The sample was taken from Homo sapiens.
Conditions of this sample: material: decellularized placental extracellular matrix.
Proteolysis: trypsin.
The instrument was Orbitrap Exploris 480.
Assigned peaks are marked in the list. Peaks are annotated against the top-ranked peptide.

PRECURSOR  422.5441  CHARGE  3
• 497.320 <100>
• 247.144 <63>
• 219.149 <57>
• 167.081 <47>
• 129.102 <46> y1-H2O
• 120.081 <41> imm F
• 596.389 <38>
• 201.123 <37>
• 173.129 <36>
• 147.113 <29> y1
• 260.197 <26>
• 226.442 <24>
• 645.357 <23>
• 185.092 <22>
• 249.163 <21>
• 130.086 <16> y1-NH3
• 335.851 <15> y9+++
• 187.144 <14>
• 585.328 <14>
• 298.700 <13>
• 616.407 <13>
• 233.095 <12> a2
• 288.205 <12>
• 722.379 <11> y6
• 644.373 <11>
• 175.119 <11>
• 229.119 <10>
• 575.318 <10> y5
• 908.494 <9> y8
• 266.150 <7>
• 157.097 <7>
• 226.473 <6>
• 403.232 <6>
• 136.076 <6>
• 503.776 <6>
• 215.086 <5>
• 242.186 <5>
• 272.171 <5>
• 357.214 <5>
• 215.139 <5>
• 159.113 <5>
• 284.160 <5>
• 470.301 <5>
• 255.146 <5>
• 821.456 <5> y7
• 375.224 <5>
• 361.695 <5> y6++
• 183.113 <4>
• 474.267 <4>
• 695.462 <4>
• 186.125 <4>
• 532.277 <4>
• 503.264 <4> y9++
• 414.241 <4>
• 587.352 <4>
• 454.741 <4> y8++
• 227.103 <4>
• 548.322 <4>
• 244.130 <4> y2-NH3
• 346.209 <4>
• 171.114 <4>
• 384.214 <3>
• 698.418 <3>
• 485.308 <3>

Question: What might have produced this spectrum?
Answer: EMPSVFGKENK, 99%